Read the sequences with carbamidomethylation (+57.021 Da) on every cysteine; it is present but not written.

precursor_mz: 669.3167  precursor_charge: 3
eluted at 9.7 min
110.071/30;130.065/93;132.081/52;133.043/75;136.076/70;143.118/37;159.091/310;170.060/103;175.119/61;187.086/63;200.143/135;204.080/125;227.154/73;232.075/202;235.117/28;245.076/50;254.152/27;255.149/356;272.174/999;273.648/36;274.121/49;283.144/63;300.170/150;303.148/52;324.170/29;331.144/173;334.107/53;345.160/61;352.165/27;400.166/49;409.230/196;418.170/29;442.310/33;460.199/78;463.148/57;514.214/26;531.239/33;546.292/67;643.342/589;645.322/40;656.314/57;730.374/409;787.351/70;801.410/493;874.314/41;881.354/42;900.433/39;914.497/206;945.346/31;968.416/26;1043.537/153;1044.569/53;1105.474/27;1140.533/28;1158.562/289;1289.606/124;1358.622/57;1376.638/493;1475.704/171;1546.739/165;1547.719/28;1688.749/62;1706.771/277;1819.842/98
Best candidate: WLCAVSMDELASPHHPR (99%)
Elemental formula: C87H132N26O25S2
Theoretical neutral mass: 2004.9298 Da
Precursor error: -0.8 ppm
Explained peaks:
imm. H	110.071
imm. C(cam)	133.043
imm. W	159.091
y1	175.119
internal CA-CO	204.080
internal CA	232.075
internal PH	235.117
internal DE	245.076
y2	272.174
y4²⁺	273.648
internal LC	274.121
b2	300.170
internal CAV	331.144
internal SMD	334.107
internal LCA	345.160
y3	409.230
b3	460.199
internal SMDE	463.148
b4	531.239
y4	546.292
y5	643.342
y6	730.374
y7	801.410
y8	914.497
y9	1043.537
y10	1158.562
y11	1289.606
y12-H2O	1358.622
y12	1376.638
y13	1475.704
y14	1546.739
y15-H2O	1688.749
y15	1706.771
y16	1819.842

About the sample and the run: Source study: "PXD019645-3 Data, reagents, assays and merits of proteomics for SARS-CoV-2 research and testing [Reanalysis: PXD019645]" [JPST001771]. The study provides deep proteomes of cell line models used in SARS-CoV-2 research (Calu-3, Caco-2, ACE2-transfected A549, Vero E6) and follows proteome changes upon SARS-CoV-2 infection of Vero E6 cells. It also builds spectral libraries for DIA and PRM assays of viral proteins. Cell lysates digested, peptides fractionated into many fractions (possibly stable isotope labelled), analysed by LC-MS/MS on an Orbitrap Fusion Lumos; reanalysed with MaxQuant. Experimental condition: material: cells. Proteins were cut into peptides with trypsin. The instrument in this experiment was Orbitrap Fusion Lumos.